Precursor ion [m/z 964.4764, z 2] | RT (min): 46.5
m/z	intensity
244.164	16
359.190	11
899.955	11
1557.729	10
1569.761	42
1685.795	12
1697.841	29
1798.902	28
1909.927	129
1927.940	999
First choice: ETKPGETQTYTWYVPK - probable
Mods: none | Calculated mass: 1926.9363 Da | Share of listed intensity explained: 88% | Backbone bonds with an ion: 4 of 15 | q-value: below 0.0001 | Neutral mass: 1926.938 Da
Explained peaks:
244.164	16	y(2)
359.190	11	b(3)
899.955	11	y(15)++
1557.729	10	?
1569.761	42	y(13)
1685.795	12	?
1697.841	29	y(14)
1798.902	28	y(15)
1909.927	129	?
1927.940	999	parent

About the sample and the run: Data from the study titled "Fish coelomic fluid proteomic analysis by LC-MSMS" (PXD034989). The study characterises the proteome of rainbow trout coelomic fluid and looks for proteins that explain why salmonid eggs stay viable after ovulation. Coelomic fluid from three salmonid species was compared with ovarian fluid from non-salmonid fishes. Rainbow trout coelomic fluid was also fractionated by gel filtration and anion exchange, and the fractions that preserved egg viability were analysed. The enzyme used for digestion was trypsin. MS instrument: timsTOF Pro.